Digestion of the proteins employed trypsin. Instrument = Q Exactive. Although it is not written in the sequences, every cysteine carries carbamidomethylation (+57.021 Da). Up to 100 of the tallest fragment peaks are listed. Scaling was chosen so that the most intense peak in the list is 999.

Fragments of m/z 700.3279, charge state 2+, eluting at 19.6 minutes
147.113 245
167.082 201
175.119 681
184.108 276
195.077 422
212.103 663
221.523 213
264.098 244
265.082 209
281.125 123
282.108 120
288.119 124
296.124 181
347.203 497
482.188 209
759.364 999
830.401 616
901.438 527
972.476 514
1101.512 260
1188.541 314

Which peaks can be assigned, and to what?
175.12 [y1], 347.20 [y3], 759.36 [y7], 830.40 [y8], 901.44 [y9], 972.48 [y10], 1101.51 [y11], 1188.54 [y12], 212.10 [b2], 195.08 [b2-17], 281.13 [b3-18], 282.11 [b3-17], 482.19 [b5-17], 184.11 [a2], 288.12 [internal SEA]

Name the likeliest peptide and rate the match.
NPSEAAAPAEDTAR - high

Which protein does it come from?
SH3 domain binding protein 1 (SH3BP1, F6T530), residues 545 to 558.